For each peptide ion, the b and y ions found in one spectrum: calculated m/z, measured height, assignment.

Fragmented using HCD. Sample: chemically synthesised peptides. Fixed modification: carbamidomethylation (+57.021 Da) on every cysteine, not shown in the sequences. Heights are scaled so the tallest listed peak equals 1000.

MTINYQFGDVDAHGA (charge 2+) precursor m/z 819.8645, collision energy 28
* 233.10 -> 477 b2;
* 284.14 -> 453 y3;
* 346.18 -> 103 b3;
* 355.17 -> 219 y4;
* 460.22 -> 257 b4;
* 470.20 -> 243 y5;
* 569.27 -> 217 y6;
* 623.29 -> 230 b5;
* 684.29 -> 122 y7;
* 741.32 -> 855 y8;
* 888.38 -> 1000 y9;
* 1016.44 -> 475 y10;
* 1179.51 -> 479 y11;
* 1293.55 -> 528 y12

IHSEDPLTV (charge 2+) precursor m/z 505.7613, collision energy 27
* 110.07 -> 11 H immonium;
* 118.09 -> 174 y1;
* 219.13 -> 851 y2;
* 251.15 -> 165 b2;
* 291.63 -> 12 b5++;
* 332.22 -> 7 y3;
* 338.18 -> 26 b3;
* 340.16 -> 187 b6++;
* 396.70 -> 54 b7++;
* 429.27 -> 25 y4;
* 447.22 -> 285 b8++;
* 449.22 -> 12 y8++;
* 467.22 -> 37 b4;
* 582.25 -> 514 b5;
* 679.30 -> 456 b6;
* 792.39 -> 1000 b7;
* 893.44 -> 138 b8

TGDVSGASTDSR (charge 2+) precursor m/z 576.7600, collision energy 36
* 159.08 -> 147 b2;
* 175.12 -> 136 y1;
* 262.15 -> 611 y2;
* 274.10 -> 988 b3;
* 373.17 -> 24 b4;
* 460.20 -> 35 b5;
* 565.26 -> 212 y5;
* 636.29 -> 103 y6;
* 693.32 -> 650 y7;
* 780.35 -> 1000 y8;
* 879.42 -> 195 y9;
* 994.44 -> 75 y10

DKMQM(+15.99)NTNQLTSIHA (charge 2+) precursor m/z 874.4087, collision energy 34
* 227.11 -> 1000 y2;
* 244.13 -> 221 b2;
* 340.20 -> 112 y3;
* 375.17 -> 176 b3;
* 427.23 -> 157 y4;
* 528.28 -> 168 y5;
* 554.23 -> 64 b9++;
* 641.36 -> 90 y6;
* 883.46 -> 91 y8;
* 984.51 -> 82 y9;
* 1245.59 -> 74 y11

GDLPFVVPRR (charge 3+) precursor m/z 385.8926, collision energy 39
* 173.06 -> 147 b2;
* 175.12 -> 1000 y1;
* 214.64 -> 145 y3++;
* 264.17 -> 131 y4++;
* 286.14 -> 16 b3;
* 313.71 -> 194 y5++;
* 331.22 -> 17 y2;
* 387.24 -> 706 y6++;
* 428.27 -> 513 y3;
* 435.77 -> 609 y7++;
* 492.31 -> 25 y8++;
* 527.34 -> 218 y4;
* 626.41 -> 230 y5;
* 773.48 -> 162 y6;
* 870.53 -> 8 y7

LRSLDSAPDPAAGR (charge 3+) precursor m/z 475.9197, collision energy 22
* 175.12 -> 4 y1;
* 232.14 -> 8 y2;
* 236.14 -> 271 y5++;
* 270.19 -> 3 b2;
* 293.17 -> 7 b5++;
* 293.65 -> 4 y6++;
* 303.18 -> 26 y3;
* 336.69 -> 32 b6++;
* 342.18 -> 1000 y7++;
* 372.21 -> 72 b7++;
* 374.21 -> 35 y4;
* 377.70 -> 21 y8++;
* 420.73 -> 11 b8++;
* 471.27 -> 601 y5;
* 478.25 -> 18 b9++;
* 526.77 -> 8 b10++;
* 562.29 -> 5 b11++;
* 585.34 -> 46 b5;
* 586.29 -> 91 y6;
* 597.81 -> 2 b12++;
* 672.37 -> 138 b6;
* 683.35 -> 356 y7;
* 743.40 -> 766 b7;
* 754.38 -> 3 y8;
* 955.48 -> 75 b9

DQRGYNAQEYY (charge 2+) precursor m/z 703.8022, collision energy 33
* 182.08 -> 1000 y1;
* 244.09 -> 184 b2;
* 310.64 -> 7 b5++;
* 345.14 -> 940 y2;
* 367.66 -> 118 b6++;
* 400.19 -> 161 b3;
* 403.18 -> 514 b7++;
* 457.22 -> 52 b4;
* 467.21 -> 143 b8++;
* 531.73 -> 207 b9++;
* 620.28 -> 188 b5;
* 734.32 -> 368 b6;
* 805.36 -> 406 b7;
* 933.42 -> 451 b8;
* 1062.46 -> 924 b9;
* 1163.51 -> 15 y9;
* 1225.52 -> 43 b10